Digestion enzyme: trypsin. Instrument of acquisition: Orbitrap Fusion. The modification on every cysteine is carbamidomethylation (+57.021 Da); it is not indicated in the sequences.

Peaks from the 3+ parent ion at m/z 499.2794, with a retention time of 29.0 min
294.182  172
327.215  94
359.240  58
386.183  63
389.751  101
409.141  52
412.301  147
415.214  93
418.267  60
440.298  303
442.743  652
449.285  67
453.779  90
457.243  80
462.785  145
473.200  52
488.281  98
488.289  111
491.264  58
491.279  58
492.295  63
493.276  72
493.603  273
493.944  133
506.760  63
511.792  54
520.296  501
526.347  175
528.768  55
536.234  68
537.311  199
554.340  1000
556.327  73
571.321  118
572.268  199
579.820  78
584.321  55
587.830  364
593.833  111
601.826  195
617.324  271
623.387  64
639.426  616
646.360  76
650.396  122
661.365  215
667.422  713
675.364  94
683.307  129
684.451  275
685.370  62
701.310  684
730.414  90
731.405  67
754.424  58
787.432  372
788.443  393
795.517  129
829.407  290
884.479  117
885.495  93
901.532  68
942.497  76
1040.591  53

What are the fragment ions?
m/z 294.182: y2+
m/z 327.215: b3+
m/z 389.751: b7-NH3++
m/z 412.301: a4+
m/z 415.214: y6++
m/z 440.298: b4+
m/z 453.779: b8-H2O++
m/z 457.243: y3+
m/z 462.785: b8++
m/z 493.276: precursor-H2O+++
m/z 493.603: precursor-NH3+++
m/z 511.792: b9-NH3++
m/z 520.296: b9++
m/z 526.347: a5+
m/z 528.768: y8++
m/z 536.234: internal-KEDY
m/z 537.311: b5-NH3+
m/z 554.340: b5+
m/z 572.268: y4+
m/z 601.826: b10++
m/z 639.426: a6+
m/z 650.396: b6-NH3+
m/z 661.365: y11-H2O++
m/z 667.422: b6+
m/z 675.364: b11++
m/z 683.307: y5-H2O+
m/z 701.310: y5+
m/z 795.517: b7+
m/z 829.407: y6+
m/z 942.497: y7+

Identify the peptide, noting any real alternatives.
- RLGLNIKEDYFK (99%)
Likely interfering peptide: IPGIEEAIR (2+, m/z 499.28): y3+ 359.240, y4+ 488.281, y5+ 617.324, y7+ 787.432, y8+ 884.479